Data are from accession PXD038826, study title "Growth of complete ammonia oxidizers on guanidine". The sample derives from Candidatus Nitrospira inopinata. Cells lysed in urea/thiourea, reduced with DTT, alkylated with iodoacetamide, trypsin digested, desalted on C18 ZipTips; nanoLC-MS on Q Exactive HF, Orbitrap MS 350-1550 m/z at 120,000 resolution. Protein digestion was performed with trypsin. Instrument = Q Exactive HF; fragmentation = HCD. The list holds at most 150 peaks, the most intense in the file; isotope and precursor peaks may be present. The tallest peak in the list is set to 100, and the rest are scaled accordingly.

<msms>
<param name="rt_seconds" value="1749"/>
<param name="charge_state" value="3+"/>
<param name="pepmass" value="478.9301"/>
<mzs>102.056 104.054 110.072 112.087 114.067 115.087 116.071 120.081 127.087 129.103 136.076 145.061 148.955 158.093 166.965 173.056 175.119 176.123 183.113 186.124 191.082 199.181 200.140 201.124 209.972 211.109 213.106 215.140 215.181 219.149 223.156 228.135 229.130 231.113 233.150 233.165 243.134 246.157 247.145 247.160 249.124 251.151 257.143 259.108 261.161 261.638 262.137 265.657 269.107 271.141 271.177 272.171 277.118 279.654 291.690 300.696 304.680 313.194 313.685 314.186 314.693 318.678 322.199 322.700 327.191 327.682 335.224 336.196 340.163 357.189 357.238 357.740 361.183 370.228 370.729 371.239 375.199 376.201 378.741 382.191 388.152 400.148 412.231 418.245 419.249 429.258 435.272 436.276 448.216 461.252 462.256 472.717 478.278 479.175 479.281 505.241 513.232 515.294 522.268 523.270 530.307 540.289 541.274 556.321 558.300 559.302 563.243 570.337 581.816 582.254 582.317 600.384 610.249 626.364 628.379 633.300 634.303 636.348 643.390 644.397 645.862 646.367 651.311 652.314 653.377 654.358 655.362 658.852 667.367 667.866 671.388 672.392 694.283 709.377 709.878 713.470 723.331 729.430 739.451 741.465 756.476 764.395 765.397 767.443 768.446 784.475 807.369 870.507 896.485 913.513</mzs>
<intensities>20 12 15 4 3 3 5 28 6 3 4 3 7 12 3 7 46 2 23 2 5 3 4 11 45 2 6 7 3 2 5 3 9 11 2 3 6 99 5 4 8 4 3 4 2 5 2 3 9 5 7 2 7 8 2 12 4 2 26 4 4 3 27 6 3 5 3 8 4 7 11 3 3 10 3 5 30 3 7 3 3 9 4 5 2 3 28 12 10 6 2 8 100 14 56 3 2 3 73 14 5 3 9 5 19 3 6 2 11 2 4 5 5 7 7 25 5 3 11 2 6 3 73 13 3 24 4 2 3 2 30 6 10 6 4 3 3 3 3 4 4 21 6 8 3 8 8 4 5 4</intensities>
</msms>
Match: [Carbamyl]-TKRELLEFEAR (likely); or TK[Carbamyl]RELLEFEAR (long shot)
From protein: LysM domain-containing protein (NITINOP_2059, A0A0S4KRR2)
Annotated peaks, taking the likeliest candidate: 175.119 (y1); 246.157 (y2); 375.199 (y3); 522.268 (y4); 261.638 (y4++); 651.311 (y5); 764.395 (y6); 581.816 (y9++); 645.862 (y10++); 145.061 (b1); 429.258 (b3); 558.300 (b4); 279.654 (b4++); 671.388 (b5); 336.196 (b5++); 784.475 (b6); 913.513 (b7); 158.093 (y1-NH3); 229.130 (y2-NH3); 357.189 (y3-H2O); 505.241 (y4-NH3); 633.300 (y5-H2O); 412.231 (b3-NH3); 540.289 (b4-H2O); 541.274 (b4-NH3); 271.141 (b4-NH3++); 653.377 (b5-H2O); 654.358 (b5-NH3); 327.191 (b5-H2O++); 327.682 (b5-NH3++); 767.443 (b6-NH3); 896.485 (b7-NH3); 530.307 (a4); 643.390 (a5); 756.476 (a6); 215.140 (internal EL-CO); 243.134 (internal EL); 249.124 (internal EF-CO); 259.108 (internal EF-H2O); 277.118 (internal EF); 102.056 (imm E); 112.087 (imm R-NH3); 120.081 (imm F); 176.123 (y1 M+1); 247.160 (y2 M+1); 262.137 (y4++ M+1); 376.201 (y3 M+1); 523.270 (y4 M+1); 559.302 (b4 M+1); 582.317 (y9++ M+1); 634.303 (y5-H2O M+1); 644.397 (a5 M+1); 646.367 (y10++ M+1); 652.314 (y5 M+1); 655.362 (b5-NH3 M+1); 672.392 (b5 M+1); 765.397 (y6 M+1); 768.446 (b6-NH3 M+1)